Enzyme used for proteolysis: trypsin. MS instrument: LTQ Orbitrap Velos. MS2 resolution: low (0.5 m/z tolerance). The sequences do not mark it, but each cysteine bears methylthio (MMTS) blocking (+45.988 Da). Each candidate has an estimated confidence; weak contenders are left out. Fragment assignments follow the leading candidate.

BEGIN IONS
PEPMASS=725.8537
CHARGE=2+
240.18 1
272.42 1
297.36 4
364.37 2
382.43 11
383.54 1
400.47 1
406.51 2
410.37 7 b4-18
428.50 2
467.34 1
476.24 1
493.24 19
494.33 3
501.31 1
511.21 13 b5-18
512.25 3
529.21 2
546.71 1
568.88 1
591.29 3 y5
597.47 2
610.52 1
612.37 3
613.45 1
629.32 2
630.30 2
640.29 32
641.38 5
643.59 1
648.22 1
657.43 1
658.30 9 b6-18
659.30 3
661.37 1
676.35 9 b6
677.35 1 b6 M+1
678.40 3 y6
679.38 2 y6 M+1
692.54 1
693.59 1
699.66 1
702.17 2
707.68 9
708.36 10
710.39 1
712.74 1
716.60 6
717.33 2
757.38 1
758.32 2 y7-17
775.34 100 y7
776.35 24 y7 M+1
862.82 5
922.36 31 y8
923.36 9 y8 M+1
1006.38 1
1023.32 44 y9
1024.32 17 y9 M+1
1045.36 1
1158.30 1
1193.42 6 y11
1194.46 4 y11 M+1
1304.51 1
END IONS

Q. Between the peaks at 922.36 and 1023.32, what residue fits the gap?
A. Between the peaks lies a gap of 100.96, matching threonine (T), for which the residue mass is 101.05.

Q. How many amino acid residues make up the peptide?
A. 13 residues in total.

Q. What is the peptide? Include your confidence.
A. EQGITFPSGQMQK
Confidence in the match: high, 99%

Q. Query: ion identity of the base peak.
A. m/z 775.34 is identified as y7, representing the last 7 residues (PSGQMQK), charge 1+.

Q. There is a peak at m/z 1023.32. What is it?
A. m/z 1023.32 is assigned as y9, that is, the last 9 residues (TFPSGQMQK), charge 1+.

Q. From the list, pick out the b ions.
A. b6.

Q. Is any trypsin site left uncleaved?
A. None were missed.